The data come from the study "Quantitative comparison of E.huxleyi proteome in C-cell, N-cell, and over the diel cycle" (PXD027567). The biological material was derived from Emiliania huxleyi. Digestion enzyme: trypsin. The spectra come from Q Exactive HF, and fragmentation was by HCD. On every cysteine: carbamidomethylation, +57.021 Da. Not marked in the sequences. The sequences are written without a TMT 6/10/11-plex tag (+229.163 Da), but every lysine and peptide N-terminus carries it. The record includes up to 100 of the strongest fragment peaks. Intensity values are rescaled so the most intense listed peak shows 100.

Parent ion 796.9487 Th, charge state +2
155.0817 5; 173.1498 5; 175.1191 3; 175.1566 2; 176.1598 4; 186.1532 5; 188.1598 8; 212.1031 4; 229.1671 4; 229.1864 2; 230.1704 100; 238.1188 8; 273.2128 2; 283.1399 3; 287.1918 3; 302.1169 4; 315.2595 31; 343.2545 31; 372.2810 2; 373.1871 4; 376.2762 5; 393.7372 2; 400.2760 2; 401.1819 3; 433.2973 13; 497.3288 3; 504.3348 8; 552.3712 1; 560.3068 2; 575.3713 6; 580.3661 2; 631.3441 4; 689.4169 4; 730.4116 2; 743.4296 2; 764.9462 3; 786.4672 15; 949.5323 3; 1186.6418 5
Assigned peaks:
y1: 376.2762
y2: 433.2973
y3: 504.3348
y4: 575.3713
y5: 689.4169
y6: 786.4672
y6^2+: 393.7372
y7: 949.5323
b1: 343.2545
b3: 497.3288
y10-CH4SO: 1186.6418
b4-CH4SO: 580.3661
b5-CH4SO: 743.4296
a1: 315.2595
parent-CH4SO^2+: 764.9462
int PNA: 283.1399
int PGM[+15.9949]: 302.1169
whole tag: 230.1704
Best hit: LPGM[+15.9949]YPNAAGK, confident
Modified residues: oxidation on M4 | Precursor error: +1.9 ppm | Share of listed intensity explained: 76% | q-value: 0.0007 | Observed mass: 1591.883 Da | Residues the ladder does not order: P2-G3